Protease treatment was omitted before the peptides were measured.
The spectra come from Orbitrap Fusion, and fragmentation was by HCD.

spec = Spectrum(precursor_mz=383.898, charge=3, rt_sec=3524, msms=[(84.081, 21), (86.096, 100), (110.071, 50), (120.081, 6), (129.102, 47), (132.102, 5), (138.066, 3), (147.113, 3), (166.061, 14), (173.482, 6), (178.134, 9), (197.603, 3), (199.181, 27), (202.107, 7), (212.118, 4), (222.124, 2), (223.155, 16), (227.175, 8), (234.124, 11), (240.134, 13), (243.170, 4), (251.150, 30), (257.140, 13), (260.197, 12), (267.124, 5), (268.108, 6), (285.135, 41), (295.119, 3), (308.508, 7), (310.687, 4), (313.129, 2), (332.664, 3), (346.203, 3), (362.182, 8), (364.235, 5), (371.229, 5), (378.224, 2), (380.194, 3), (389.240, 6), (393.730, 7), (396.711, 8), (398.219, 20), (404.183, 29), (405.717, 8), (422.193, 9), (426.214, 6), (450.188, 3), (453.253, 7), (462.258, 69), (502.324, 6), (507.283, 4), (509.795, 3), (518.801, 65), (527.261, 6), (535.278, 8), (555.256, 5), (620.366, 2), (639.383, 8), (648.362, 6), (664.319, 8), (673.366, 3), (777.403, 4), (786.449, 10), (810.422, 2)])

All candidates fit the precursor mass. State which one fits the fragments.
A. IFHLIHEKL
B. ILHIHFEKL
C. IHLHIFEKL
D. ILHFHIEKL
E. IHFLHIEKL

Answer: D
How many b and y ions match? 7 for A, 11 for B, 9 for C, 13 for D and 10 for E.

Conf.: 0.99
Interpreted peaks: 84.081 -> imm K-NH3, 86.096 -> imm L/I, 110.071 -> imm H, 120.081 -> imm F, 132.102 -> y1, 199.181 -> a2, 223.155 -> internal LH-CO, 227.175 -> b2, 243.170 -> y2-NH3, 251.150 -> internal LH, 257.140 -> internal HF-CO, 260.197 -> y2, 285.135 -> internal HF, 308.508 -> y7+++, 346.203 -> y8+++, 362.182 -> internal HIE-H2O, 364.235 -> b3, 371.229 -> y3-H2O, 378.224 -> precursor-NH3+++, 380.194 -> internal HIE, 389.240 -> y3, 393.730 -> y6++, 398.219 -> internal LHF, 422.193 -> internal HFH, 453.253 -> y7-H2O++, 462.258 -> y7++, 502.324 -> y4, 509.795 -> b8++, 518.801 -> y8++, 527.261 -> internal FHIE, 535.278 -> internal LHFH, 620.366 -> a5, 639.383 -> y5, 648.362 -> b5, 786.449 -> y6